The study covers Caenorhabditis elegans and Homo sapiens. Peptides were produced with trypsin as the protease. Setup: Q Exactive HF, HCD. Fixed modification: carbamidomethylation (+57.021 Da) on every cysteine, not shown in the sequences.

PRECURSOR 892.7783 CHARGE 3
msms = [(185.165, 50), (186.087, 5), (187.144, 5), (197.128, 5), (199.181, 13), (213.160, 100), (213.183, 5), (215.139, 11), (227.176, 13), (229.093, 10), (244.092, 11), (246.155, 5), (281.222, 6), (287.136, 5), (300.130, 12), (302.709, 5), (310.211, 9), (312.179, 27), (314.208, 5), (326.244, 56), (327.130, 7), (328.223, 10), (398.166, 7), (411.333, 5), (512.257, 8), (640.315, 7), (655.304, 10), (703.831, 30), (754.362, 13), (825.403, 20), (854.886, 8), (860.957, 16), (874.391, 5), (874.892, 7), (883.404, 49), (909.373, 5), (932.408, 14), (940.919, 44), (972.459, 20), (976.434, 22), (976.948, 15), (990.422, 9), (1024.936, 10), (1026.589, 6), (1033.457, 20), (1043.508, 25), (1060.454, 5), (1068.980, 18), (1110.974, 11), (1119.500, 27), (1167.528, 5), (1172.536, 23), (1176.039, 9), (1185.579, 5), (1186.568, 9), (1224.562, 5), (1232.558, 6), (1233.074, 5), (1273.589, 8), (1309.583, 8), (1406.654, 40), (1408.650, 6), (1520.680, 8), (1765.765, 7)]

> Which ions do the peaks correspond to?
312.179 (y(2) +HR) | 512.257 (y(4) +AE) | 640.315 (y(5) +Q) | 754.362 (y(6) +N) | 825.403 (y(7) +A) | 972.459 (y(8) +F) | 1043.508 (y(9) +A) | 1172.536 (y(10) +E) | 655.304 (y(11)^2+ +H) | 1406.654 (y(12) +P) | 703.831 (y(12)^2+) | 1520.680 (y(13) +N) | 854.886 (y(15)^2+ +ST) | 883.404 (y(16)^2+ +G) | 940.919 (y(17)^2+ +N(deam)) | 976.434 (y(18)^2+ +A) | 1033.457 (y(19)^2+ +N) | 1068.980 (y(20)^2+ +A) | 1119.500 (y(21)^2+ +T) | 1176.039 (y(22)^2+ +L) | 213.160 (b(2) +LV) | 326.244 (b(3) +L) | 874.391 (y(16)-18^2+) | 874.892 (y(16)-17^2+) | 932.408 (y(17)-17^2+) | 1024.936 (y(19)-17^2+) | 1060.454 (y(20)-17^2+) | 1110.974 (y(21)-17^2+) | 1167.528 (y(22)-17^2+) | 1273.589 (y(24)-17^2+) | 185.165 (a(2)) | 186.087 (AN internal) | 187.144 (LT-28 internal) | 197.128 (LT-18 internal) | 199.181 (LL-28 internal) | 215.139 (LT internal) | 227.176 (LL internal) | 244.092 (AN(deam)G internal) | 287.136 (TAN internal) | 310.211 (LLT-18 internal) | 328.223 (LLT internal)

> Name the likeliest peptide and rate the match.
LVLLTANAN(deam)GSTNPHEAFANQAEHR
Estimated confidence: 0.99
Next best: nothing close